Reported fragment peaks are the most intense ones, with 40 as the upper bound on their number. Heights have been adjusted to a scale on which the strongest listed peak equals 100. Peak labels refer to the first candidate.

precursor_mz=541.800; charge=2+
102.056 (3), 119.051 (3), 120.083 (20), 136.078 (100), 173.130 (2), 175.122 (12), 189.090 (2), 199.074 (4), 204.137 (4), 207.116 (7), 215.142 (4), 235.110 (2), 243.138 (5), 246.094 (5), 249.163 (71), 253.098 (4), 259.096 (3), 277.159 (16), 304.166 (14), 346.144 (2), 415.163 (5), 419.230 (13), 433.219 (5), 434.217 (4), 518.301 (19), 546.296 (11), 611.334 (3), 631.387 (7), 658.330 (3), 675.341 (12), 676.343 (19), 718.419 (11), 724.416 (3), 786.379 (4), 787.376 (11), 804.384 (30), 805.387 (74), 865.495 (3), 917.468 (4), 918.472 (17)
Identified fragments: {"y1": 175.12, "y5": 611.33, "y6": 724.42, "b2": 246.09, "b6": 658.33, "E immonium": 102.06}
Proposed peptide: MNIIEGHLR
How sure: high
Other contenders: none found
Formula: C46H79N15O13S
Monoisotopic mass: 1081.5702 Da
Bond coverage: 5 of 8
Protein match: 6,7-dimethyl-8-ribityllumazine synthase (ribH, A0A1D2LNM6)
Protein positions: 1-9
Observed mass: 1081.585 Da
Residues the ladder does not order: M1-N2, E5-G6, H7-L8
Likely interfering peptide: ESFSIVSQGK/2 at m/z 541.29, with y2 204.14, y4 419.23, y5 518.30, y6 631.39, y7 718.42, y8 865.50

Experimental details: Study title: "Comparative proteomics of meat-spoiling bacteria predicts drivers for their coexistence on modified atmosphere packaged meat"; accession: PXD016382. Conditions of this sample: material: bacterial cells; medium: meat simulation medium; time: exponential growth phase. Proteins were digested with trypsin. Mass spectrometer Q Exactive HF-X, fragmentation HCD.